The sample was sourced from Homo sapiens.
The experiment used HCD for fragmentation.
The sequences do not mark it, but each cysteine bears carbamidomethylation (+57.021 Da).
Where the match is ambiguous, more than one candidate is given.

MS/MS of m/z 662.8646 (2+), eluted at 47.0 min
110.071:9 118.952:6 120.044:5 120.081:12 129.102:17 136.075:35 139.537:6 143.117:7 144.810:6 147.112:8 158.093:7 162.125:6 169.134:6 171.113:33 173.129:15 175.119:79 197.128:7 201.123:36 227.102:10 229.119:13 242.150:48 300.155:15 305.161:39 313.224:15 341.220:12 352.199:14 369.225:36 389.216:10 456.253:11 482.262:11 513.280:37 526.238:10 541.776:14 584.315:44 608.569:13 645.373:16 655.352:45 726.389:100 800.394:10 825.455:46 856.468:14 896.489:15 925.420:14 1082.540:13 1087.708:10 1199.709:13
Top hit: VTVEAVAAAGSPPR
Assignment confidence: 99%
Mods: none | Molecular formula: C57H97N17O19 | Error: -0.0 ppm | Share of listed intensity explained: 65% | Bonds covered: 10 of 13 | Protein: Cadherin-related family member 5 (CDHR5, Q9HBB8) | Observed mass: 1323.715 Da | Stretches of unproven order: V1-T2, V3-E4
Identified fragments:
- y(1), 175.119
- y(3), 369.225
- y(4), 456.253
- y(5), 513.280
- y(6), 584.315
- y(7), 655.352
- y(8), 726.389
- y(9), 825.455
- y(10), 896.489
- b(2), 201.123
- y(1)-NH3, 158.093
- y(3)-NH3, 352.199
- b(5)-H2O, 482.262
- a(2), 173.129
- internal-AV-CO, 143.117
- internal-AV, 171.113
- internal-VE, 229.119
- internal-AVA, 242.150
- internal-VEA, 300.155